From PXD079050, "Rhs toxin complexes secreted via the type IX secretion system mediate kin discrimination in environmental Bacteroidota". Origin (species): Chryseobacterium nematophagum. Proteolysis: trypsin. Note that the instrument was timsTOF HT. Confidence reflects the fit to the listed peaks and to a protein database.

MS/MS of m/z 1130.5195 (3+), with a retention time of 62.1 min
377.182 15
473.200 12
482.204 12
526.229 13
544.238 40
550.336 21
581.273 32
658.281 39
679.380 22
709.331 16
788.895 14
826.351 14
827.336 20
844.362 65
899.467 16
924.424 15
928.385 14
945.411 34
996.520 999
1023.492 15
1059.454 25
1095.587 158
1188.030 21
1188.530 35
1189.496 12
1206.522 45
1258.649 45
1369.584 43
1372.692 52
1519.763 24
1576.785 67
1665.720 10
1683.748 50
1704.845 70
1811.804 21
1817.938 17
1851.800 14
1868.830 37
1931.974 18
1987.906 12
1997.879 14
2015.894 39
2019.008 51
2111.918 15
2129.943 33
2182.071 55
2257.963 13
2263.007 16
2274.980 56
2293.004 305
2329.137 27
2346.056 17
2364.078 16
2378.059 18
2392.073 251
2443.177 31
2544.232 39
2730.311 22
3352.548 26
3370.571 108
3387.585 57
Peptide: ETQNANWTNFYSN[Deamidated]IQ[Deamidated]GFNYVPGYEYVLR - high
Modifications: deamidation on N13 and deamidation on Q15; Molecular formula: C156H213N37O49; Explained intensity: 53%; Measured neutral mass: 3388.537 Da
Peak annotations:
| m/z | ion |
|---|---|
| 377.182 | int. NYV |
| 473.200 | b4 |
| 482.204 | int. GFNY |
| 526.229 | b5-18 |
| 544.238 | b5 |
| 550.336 | y4 |
| 658.281 | b6 |
| 679.380 | y5 |
| 788.895 | y13^2 |
| 826.351 | b7-18 |
| 827.336 | b7-17 |
| 844.362 | b7 |
| 899.467 | y7 |
| 928.385 | b8-17 |
| 945.411 | b8 |
| 996.520 | y8 |
| 1059.454 | b9 |
| 1095.587 | y9 |
| 1189.496 | b10-17 |
| 1206.522 | b10 |
| 1258.649 | y10 |
| 1369.584 | b11 |
| 1372.692 | y11 |
| 1519.763 | y12 |
| 1576.785 | y13 |